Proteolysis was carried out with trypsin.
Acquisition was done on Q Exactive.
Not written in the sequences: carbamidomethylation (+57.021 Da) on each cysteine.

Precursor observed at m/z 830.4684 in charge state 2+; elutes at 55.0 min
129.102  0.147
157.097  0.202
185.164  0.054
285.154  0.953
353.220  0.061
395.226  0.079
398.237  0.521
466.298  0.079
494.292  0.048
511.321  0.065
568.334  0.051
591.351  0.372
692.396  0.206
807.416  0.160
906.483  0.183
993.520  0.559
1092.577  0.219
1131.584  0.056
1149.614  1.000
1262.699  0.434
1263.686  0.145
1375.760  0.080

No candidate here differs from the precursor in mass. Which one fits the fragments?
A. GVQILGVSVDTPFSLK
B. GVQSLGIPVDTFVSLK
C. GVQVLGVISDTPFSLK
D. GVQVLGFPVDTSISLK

Option A, GVQILGVSVDTPFSLK. Matched fragment ions of the b and y series: 15 for A, 3 for B, 7 for C and 3 for D.

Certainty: very strong
Ions assigned:
  494.292 y4
  591.351 y5
  692.396 y6
  807.416 y7
  906.483 y8
  993.520 y9
  1092.577 y10
  1149.614 y11
  1262.699 y12
  1375.760 y13
  157.097 b2
  285.154 b3
  398.237 b4
  511.321 b5
  568.334 b6
  1131.584 y11-18
  129.102 a2